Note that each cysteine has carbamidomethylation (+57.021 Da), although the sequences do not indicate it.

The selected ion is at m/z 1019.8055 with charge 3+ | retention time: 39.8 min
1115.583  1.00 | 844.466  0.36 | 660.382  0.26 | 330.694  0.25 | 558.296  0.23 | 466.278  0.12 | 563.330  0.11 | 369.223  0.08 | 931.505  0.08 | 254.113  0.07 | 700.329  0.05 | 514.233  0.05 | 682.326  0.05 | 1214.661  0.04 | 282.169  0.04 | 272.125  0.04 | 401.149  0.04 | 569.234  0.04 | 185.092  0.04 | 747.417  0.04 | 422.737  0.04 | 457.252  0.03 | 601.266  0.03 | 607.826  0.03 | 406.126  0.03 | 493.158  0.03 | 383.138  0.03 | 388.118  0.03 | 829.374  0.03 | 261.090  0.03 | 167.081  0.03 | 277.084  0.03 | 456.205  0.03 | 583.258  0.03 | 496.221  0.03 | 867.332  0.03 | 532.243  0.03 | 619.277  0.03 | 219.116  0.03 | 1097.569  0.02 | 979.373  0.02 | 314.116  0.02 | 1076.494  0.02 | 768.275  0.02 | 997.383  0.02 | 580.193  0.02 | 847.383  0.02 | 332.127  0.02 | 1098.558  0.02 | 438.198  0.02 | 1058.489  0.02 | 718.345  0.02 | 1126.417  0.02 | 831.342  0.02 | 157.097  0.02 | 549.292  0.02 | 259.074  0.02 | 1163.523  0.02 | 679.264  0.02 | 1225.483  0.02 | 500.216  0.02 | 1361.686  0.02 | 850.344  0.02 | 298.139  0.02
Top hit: EMASLSVETQSTSSEEM[+15.9949]VPSSPSPPPPPR
P(correct): 99%
Close rivals: none found
PTMs: oxidation on M17 | Chemical formula: C127H205N33O50S2 | Calculated mass: 3056.3954 Da | Precursor mass error: -0.3 ppm | Cleavages seen: 18 of 28 | Protein match: Retinoic acid receptor gamma (RARG, P13631) | Residues: 57-85 | Order not shown by the fragments: E1-M2, S4-L5, T9-Q10, T12-E16, P19-S20, P27-R29
Peaks accounted for: 369.223 is y3+ +PPR | 466.278 is y4+ +P | 563.330 is y5+ +P | 282.169 is y5++ | 660.382 is y6+ +P | 330.694 is y6++ | 747.417 is y7+ +S | 844.466 is y8+ +P | 422.737 is y8++ | 931.505 is y9+ +S | 1115.583 is y11+ +PS | 558.296 is y11++ | 1214.661 is y12+ +V | 607.826 is y12++ | 1361.686 is y13+ +M[+15.9949] | 261.090 is b2+ +EM | 332.127 is b3+ +A | 532.243 is b5+ +SL | 619.277 is b6+ +S | 718.345 is b7+ +V | 847.383 is b8+ +E | 1076.494 is b10+ +TQ | 1163.523 is b11+ +S | 457.252 is y9-H2O++ | 1097.569 is y11-H2O+ | 1098.558 is y11-NH3+ | 549.292 is y11-H2O++ | 314.116 is b3-H2O+ | 401.149 is b4-H2O+ | 514.233 is b5-H2O+ | 601.266 is b6-H2O+ | 700.329 is b7-H2O+ | 829.374 is b8-H2O+ | 1058.489 is b10-H2O+ | 157.097 is internal PS-CO | 167.081 is internal PS-H2O | 185.092 is internal PS | 254.113 is internal PSS-H2O | 259.074 is internal EM[+15.9949]-H2O | 272.125 is internal PSS | 277.084 is internal EM[+15.9949] | 388.118 is internal EEM[+15.9949]-H2O | 406.126 is internal EEM[+15.9949] | 493.158 is internal SEEM[+15.9949]

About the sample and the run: The sample was sourced from Homo sapiens. Protease for the digest: trypsin. Fragmentation: HCD.